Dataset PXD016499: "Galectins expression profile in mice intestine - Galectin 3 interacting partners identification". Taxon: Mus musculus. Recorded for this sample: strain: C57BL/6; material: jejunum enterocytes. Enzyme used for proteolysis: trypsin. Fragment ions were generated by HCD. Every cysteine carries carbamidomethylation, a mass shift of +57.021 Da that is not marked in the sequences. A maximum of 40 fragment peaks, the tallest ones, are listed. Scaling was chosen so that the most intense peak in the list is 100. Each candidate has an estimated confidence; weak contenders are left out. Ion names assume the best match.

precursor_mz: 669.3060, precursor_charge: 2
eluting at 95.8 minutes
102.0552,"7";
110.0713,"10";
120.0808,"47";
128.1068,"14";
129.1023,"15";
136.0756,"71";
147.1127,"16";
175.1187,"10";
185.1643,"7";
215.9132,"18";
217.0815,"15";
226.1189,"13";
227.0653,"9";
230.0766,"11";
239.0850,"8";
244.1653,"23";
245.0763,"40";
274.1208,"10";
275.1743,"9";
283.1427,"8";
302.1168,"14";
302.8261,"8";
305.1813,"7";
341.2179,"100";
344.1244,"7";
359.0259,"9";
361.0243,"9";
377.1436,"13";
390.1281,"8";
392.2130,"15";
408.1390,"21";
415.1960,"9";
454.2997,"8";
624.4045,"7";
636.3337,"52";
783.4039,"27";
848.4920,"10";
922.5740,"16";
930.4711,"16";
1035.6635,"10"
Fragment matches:
mz,ion
102.0552,a1
120.0808,immonium F
129.1023,y1-18
136.0756,immonium Y
147.1127,y1
217.0815,a2
227.0653,b2-18
245.0763,b2
305.1813,y3
390.1281,b3-18
392.2130,y4
408.1390,b3
636.3337,y6
783.4039,y7
930.4711,y8
Possible sequences:
1) [Acetyl]-SDYFFPFSTGK (0.80)
Observed mass: 1336.597 Da